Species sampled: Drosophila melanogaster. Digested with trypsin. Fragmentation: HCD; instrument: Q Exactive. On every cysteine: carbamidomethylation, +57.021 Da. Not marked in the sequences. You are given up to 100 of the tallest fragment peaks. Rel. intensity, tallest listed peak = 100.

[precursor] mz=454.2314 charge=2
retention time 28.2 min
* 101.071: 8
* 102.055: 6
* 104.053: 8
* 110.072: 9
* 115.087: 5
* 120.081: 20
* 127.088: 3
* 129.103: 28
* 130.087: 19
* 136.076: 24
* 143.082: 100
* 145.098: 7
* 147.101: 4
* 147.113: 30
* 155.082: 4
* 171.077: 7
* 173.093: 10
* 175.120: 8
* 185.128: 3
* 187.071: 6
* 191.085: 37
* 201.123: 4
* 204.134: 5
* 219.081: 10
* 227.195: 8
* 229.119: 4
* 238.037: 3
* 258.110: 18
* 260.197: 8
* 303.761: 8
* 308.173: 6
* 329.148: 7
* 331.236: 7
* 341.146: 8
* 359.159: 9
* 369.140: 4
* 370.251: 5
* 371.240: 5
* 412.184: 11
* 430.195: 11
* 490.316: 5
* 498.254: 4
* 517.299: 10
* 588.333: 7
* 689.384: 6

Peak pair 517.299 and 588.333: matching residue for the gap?
Gap: 71.034 | Match: alanine (A) | Residue mass: 71.037

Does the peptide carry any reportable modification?
No reportable modification.

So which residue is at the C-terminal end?
K = lysine.

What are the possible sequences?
{"SMTAADAIK": "99%"}

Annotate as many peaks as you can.
y1 = 147.113; y2 = 260.197; y3 = 331.236; y5 = 517.299; y6 = 588.333; y7 = 689.384; b2 = 219.081; y1-H2O = 129.103; y1-NH3 = 130.087; a2 = 191.085; AAD internal = 258.110; AADA internal = 329.148; TAAD internal = 359.159; Imm-M = 104.053

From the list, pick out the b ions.
b2.

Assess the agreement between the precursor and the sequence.
That is an error of +0.2 ppm, since the calculated m/z is 454.2313.

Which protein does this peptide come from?
E1 ubiquitin-activating enzyme (Uba1, Q8T0L3), residues 664 to 672.